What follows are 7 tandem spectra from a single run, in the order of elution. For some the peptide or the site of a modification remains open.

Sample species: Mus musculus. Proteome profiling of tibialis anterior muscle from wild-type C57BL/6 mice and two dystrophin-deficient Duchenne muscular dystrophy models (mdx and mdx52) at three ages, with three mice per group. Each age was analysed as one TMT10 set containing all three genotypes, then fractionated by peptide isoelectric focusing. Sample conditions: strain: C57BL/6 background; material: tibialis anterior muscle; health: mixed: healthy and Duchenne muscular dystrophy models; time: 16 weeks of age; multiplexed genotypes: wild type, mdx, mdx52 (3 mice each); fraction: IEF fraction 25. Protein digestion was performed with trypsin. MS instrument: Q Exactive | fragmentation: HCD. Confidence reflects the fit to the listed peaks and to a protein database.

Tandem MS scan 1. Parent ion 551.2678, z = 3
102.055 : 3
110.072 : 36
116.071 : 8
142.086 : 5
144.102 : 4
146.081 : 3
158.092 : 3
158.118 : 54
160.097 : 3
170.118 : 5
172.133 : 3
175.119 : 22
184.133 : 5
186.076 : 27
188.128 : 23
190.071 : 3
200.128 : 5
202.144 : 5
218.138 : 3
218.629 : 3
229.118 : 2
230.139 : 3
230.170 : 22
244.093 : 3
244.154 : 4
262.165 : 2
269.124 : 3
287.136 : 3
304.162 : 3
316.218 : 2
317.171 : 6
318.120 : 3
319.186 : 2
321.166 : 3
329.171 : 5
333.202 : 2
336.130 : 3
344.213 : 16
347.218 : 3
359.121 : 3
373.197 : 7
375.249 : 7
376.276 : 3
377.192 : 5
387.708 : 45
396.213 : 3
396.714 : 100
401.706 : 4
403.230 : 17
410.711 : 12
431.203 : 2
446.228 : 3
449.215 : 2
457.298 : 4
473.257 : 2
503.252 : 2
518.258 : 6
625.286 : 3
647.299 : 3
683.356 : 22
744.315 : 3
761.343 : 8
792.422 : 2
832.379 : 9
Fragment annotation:
175.119	y1 +R
304.162	y2 +E
403.230	y3 +V
518.258	y4 +D
647.299	y5 +E
761.343	y6 +N
832.379	y7 +A
344.213	b1 +(+229.16)-N
457.298	b2 +I
683.356	b4 +D(-18.01)E
410.711	b5^2+ +H
446.228	b6^2+ +A
503.252	b7^2+ +N
625.286	b9^2+ +ED
158.092	y1-17
287.136	y2-17
744.315	y6-17
401.706	b5-18^2+
316.218	a1
359.121	NED internal
102.055	immonium E
110.072	immonium H
230.170	whole tag
Assignment: (+229.16)-NID(-18.01)EHANEDVER
How sure: 80%
Lower-ranked matches: (+229.16)-NIDE(-18.01)HANEDVER, 10%
Positional isomers that this scan does not fully resolve.

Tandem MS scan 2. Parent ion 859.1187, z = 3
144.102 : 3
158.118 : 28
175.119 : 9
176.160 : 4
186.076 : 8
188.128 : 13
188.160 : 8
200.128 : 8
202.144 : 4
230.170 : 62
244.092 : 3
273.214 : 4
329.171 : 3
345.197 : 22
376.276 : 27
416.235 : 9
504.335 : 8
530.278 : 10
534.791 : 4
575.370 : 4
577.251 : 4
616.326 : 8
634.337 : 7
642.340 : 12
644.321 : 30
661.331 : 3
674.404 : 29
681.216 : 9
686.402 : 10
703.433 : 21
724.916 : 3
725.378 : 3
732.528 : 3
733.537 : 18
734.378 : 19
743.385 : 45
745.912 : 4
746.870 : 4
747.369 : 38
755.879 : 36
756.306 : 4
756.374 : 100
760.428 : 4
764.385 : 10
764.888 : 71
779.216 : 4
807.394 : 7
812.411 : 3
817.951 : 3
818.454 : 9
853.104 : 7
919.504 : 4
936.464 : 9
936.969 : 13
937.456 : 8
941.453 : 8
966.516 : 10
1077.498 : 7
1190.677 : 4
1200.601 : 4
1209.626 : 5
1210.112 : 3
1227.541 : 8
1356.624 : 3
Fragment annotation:
376.276	y1 +K(+229.16)
504.335	y2 +Q
575.370	y3 +A
703.433	y4 +Q
818.454	y5 +D
919.504	y6 +T
674.404	y8^2+ +AK(+229.16)
760.428	y10^2+ +GD
345.197	b1 +(+229.16)-D
416.235	b2 +A
530.278	b3 +N
644.321	b4 +N
812.411	b6 +PA
941.453	b7 +E
1227.541	b10 +NGD
936.464	b14^2+
686.402	y4-17
616.326	a4
853.104	p-17^3+
244.092	GDA internal
230.170	whole tag
936.969	b14^2+ isotope
Assignment: (+229.16)-DANNPAENGDAK(+229.16)TDQAQK(+229.16) at M+1
How sure: 98%

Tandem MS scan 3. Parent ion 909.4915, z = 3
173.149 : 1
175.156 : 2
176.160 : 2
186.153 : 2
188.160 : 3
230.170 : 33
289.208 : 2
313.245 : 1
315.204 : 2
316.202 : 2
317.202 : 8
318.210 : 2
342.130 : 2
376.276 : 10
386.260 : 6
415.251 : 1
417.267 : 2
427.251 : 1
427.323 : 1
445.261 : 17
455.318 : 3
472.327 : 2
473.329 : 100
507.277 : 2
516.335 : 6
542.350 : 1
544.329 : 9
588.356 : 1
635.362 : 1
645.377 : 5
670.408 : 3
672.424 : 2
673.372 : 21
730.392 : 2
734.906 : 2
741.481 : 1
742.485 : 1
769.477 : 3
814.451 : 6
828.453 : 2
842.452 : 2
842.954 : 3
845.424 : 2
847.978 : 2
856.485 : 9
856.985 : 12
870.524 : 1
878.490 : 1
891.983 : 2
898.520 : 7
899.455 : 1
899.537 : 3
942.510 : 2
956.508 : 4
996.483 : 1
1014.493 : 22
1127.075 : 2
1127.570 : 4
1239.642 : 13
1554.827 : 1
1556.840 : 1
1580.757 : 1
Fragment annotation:
376.276	y1 +K(+229.16)
473.329	y2 +P
588.356	y3 +D
814.451	y5 +PE
856.485	y11^2+
317.202	b1 +(+229.16)-S
445.261	b2 +Q
544.329	b3 +V
673.372	b4 +E
1014.493	b7 +PED
734.906	b9^2+ +PK(+229.16)
842.452	b11^2+ +SQ
891.983	b12^2+ +V
956.508	b13^2+ +E
1127.075	b16^2+ +PED
455.318	y2-18
1239.642	y9-18
847.978	y11-17^2+
427.251	b2-18
996.483	b7-18
289.208	a1
417.267	a2
516.335	a3
645.377	a4
342.130	PED internal
542.350	PK(+229.16)S internal
670.408	PK(+229.16)SQ internal
672.424	K(+229.16)SQV internal
769.477	PK(+229.16)SQV internal
898.520	PK(+229.16)SQVE internal
230.170	whole tag
842.954	b11^2+ isotope
856.985	y11^2+ isotope
1127.570	b16^2+ isotope
Assignment: (+229.16)-SQVEPEDPK(+229.16)SQVEPEDPK(+229.16) at M+1
How sure: 99%

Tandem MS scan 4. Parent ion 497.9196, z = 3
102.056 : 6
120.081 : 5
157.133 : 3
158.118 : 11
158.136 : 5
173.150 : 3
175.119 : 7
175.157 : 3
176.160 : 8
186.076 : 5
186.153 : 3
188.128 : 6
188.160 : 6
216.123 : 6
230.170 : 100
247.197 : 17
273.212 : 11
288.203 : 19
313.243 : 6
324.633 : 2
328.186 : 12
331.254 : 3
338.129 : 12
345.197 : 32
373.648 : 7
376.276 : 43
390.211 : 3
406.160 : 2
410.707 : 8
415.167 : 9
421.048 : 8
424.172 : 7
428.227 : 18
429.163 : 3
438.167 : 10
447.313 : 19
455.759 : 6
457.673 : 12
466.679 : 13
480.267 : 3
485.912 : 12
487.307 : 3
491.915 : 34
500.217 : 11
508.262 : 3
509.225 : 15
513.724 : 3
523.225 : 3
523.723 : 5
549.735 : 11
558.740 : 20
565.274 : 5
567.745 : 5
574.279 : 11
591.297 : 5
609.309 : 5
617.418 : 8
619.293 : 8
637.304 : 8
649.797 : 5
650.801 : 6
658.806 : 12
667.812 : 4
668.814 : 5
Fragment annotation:
376.276	y1 +K(+229.16)
447.313	y2 +A
617.418	y4 +GI
428.227	y6^2+ +AE(+37.95)
574.279	y8^2+ +YE
345.197	b1 +(+229.16)-D
508.262	b2 +Y
637.304	b3 +E
565.274	y8-18^2+
619.293	b3-18
480.267	a2
609.309	a3
491.915	p-18^3+
102.056	immonium E
230.170	whole tag
Assignment: (+229.16)-DYEAEGIAK(+229.16) and a calcium ion in place of two protons (+37.947 Da), position not fixed by the fragments
How sure: 90%

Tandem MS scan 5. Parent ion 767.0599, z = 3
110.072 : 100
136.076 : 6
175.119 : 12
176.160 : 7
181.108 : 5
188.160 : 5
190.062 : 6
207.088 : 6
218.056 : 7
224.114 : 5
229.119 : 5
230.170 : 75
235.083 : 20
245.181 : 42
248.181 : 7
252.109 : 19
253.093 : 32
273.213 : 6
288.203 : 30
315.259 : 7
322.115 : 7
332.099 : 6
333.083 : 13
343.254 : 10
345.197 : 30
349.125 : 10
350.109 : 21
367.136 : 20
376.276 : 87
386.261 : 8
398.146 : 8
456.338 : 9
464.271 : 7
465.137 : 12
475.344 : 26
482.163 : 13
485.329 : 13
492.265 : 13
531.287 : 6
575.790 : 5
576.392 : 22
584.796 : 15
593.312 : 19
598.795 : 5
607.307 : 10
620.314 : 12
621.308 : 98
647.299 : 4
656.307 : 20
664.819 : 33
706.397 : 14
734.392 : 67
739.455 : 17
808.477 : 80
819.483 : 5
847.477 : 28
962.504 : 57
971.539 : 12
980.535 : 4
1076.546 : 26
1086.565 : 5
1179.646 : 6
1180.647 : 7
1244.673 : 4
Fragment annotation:
376.276	y1 +K(+229.16)
475.344	y2 +V
576.392	y3 +T
739.455	y4 +Y
808.477	y5 +S(-18.01)
971.539	y6 +Y
1086.565	y7 +D
345.197	b1 +(+229.16)-D
492.265	b2 +F
621.308	b3 +E
734.392	b4 +I
847.477	b5 +I
962.504	b6 +D
1076.546	b7 +N
607.307	b8^2+ +H
664.819	b9^2+ +D
598.795	b8-17^2+
656.307	b9-17^2+
464.271	a2
593.312	a3
706.397	a4
819.483	a5
224.114	NH-28 internal
229.119	ID internal
252.109	NH internal
253.093	HD internal
367.136	DNH internal
482.163	DNHD internal
110.072	immonium H
136.076	immonium Y
230.170	whole tag
Assignment: (+229.16)-DFEIIDNHDYS(-18.01)YTVK(+229.16)
How sure: 90%

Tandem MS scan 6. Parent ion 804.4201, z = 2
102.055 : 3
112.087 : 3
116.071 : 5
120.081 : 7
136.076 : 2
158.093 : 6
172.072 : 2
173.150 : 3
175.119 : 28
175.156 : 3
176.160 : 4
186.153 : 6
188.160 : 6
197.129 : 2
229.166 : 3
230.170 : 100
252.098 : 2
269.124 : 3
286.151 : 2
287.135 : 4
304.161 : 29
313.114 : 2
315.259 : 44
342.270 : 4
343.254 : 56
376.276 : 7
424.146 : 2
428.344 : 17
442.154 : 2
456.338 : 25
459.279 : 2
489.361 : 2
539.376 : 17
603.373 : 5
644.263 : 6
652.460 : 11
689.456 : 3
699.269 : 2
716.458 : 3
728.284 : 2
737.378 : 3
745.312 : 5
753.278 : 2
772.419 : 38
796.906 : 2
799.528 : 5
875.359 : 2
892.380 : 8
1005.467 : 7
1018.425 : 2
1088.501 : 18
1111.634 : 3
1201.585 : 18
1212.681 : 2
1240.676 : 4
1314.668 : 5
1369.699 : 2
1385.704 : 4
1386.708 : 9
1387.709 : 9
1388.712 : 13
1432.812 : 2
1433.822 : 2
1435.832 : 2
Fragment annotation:
175.119	y1 +R
304.161	y2 +E
644.263	y6
745.312	y7 +T
892.380	y8 +F
1005.467	y9 +L
343.254	b1 +(+229.16)-I
456.338	b2 +I
603.373	b3 +M(+15.99)
716.458	b4 +L
158.093	y1-17
286.151	y2-18
287.135	y2-17
728.284	y7-17
875.359	y8-17
1088.501	y10-64
1201.585	y11-64
539.376	b3-64
652.460	b4-64
799.528	b5-64
1111.634	b9-64
1240.676	b10-64
315.259	a1
428.344	a2
772.419	p-64^2+
313.114	TD(-18.01)GG internal
102.055	immonium E
112.087	immonium R-17
120.081	immonium F
230.170	whole tag
Assignment: (+229.16)-IIM(+15.99)LFTD(-18.01)GGEER
How sure: 75%
Lower-ranked matches: (+229.16)-IIM(+15.99)LFTDGGE(-18.01)ER, 5%; none of these, 20%
Positional isomers that this scan does not fully resolve.

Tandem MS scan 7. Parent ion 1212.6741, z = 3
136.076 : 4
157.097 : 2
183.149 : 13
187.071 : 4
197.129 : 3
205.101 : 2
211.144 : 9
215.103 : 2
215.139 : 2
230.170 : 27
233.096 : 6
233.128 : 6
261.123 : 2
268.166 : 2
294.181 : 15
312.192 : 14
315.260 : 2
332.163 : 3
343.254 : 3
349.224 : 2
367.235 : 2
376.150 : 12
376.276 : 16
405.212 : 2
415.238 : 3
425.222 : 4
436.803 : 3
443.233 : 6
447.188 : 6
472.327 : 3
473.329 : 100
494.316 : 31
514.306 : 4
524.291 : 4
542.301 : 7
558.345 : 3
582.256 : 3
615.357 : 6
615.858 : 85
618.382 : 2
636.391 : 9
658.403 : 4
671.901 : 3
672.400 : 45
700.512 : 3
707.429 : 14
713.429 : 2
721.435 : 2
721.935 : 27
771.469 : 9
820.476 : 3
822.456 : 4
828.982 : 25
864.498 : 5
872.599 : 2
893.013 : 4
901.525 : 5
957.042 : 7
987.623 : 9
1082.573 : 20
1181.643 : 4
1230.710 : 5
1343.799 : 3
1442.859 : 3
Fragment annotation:
376.276	y1 +K(+229.16)
473.329	y2 +P
636.391	y3 +Y
707.429	y4 +A
822.456	y5 +D
1082.573	y7 +PY
1181.643	y8 +V
343.254	b1 +(+229.16)-I
700.512	b2 +K(+229.16)
872.599	b4 +TA
436.803	b4^2+
987.623	b5 +D
494.316	b5^2+
558.345	b6^2+ +Q
1230.710	b7 +D
615.858	b7^2+
1343.799	b8 +L
672.400	b8^2+
1442.859	b9 +V
721.935	b9^2+
771.469	b10^2+ +V
828.982	b11^2+ +D
864.498	b12^2+ +A
893.013	b13^2+ +G
957.042	b14^2+ +Q
618.382	y3-18
820.476	b11-17^2+
315.260	a1
183.149	PL-28 internal
187.071	AD internal
197.129	VP internal
205.101	TM-28 internal
211.144	PL internal
215.103	VD internal
215.139	LT internal
233.096	TM internal
233.128	PY-28 internal
261.123	PY internal
294.181	PLT-18 internal
312.192	PLT internal
332.163	TMV internal
376.150	PYD internal
443.233	PLTM internal
447.188	PYDA internal
542.301	PLTMV internal
136.076	immonium Y
230.170	whole tag
Assignment: (+229.16)-IK(+229.16)TADQDLVVDAGQPLTMVVPYDAYPK(+229.16) at M+1
How sure: 99%